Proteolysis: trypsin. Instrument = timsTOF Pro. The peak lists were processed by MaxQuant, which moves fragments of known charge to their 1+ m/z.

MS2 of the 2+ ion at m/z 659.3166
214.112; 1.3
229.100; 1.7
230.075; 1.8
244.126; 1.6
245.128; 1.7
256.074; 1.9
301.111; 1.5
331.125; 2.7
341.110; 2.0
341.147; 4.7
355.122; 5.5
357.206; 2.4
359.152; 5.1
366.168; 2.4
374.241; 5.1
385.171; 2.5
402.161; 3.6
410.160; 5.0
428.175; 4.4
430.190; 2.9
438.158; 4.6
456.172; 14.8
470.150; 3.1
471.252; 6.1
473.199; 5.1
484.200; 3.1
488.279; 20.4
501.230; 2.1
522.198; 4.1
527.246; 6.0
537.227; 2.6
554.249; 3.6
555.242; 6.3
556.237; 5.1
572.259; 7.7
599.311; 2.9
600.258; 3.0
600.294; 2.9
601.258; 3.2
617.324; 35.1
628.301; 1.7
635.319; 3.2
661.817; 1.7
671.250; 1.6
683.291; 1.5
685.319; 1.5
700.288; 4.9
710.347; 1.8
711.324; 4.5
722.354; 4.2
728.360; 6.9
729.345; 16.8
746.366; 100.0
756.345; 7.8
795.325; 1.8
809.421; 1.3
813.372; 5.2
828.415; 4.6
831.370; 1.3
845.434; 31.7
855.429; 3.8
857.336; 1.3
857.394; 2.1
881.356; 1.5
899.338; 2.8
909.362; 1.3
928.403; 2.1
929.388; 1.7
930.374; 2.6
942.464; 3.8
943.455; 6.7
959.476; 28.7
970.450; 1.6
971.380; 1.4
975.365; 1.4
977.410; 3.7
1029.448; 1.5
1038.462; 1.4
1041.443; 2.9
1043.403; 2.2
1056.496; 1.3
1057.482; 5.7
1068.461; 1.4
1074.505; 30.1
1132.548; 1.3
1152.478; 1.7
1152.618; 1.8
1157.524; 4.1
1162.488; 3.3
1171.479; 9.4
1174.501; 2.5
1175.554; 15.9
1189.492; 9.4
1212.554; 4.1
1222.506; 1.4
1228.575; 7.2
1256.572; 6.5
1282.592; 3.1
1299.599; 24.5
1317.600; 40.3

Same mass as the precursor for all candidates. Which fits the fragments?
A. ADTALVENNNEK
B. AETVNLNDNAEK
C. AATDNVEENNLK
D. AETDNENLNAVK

(C)
Series b and y, matched ions: 2 for A, 1 for B, 12 for C and 0 for D.

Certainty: 99%
Identified fragments: 230.08 DN internal; 244.13 b3; 331.13 TDN internal; 341.15 b4-H2O; 357.21 y3-NH3; 359.15 b4; 374.24 y3; 402.16 ATDN internal; 430.19 TDNV internal; 456.17 b5-NH3; 471.25 y4-NH3; 473.20 b5; 488.28 y4; 554.25 b6-H2O; 555.24 b6-NH3; 572.26 b6; 599.31 y5-H2O; 600.29 y5-NH3; 617.32 y5; 683.29 b7-H2O; 728.36 y6-H2O; 729.35 y6-NH3; 746.37 y6; 828.42 y7-NH3; 845.43 y7; 942.46 y8-NH3; 959.48 y8; 1056.50 y9-H2O; 1057.48 y9-NH3; 1074.51 y9; 1157.52 y10-H2O; 1175.55 y10; 1228.58 y11-H2O